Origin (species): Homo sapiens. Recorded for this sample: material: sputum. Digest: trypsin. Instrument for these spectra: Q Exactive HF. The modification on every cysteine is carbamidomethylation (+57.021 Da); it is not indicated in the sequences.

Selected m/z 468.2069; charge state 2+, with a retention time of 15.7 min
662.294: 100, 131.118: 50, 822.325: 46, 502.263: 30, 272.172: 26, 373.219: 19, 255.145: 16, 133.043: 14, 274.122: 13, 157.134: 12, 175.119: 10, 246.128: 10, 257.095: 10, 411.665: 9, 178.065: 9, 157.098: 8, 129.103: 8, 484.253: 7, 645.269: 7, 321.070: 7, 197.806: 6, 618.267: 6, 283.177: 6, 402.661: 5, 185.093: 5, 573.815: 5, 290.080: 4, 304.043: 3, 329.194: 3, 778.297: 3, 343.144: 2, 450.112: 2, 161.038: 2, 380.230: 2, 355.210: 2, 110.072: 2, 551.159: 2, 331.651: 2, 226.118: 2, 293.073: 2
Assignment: LCCETPR, probability 0.99
Modified residues: only the fixed ones; Formula: C36H62N12O13S2; Calculated mass: 934.4001 Da; Precursor error: -0.9 ppm; Taxon: Homo sapiens; Measured neutral mass: 934.399 Da; Cleavage: one end was not made by the enzyme
Ion assignments:
ion	m/z
y1	175.119
y2	272.172
y3	373.219
y4	502.263
y5	662.294
y5²⁺	331.651
y6	822.325
y6²⁺	411.665
b2	274.122
y2-NH3	255.145
y3-H2O	355.210
y4-H2O	484.253
y5-NH3	645.269
y6-H2O²⁺	402.661
a2	246.128
internal-CE	290.080
internal-CC-CO	293.073
internal-CC	321.070
internal-CCE	450.112
internal-CCET	551.159
imm C(cam)	133.043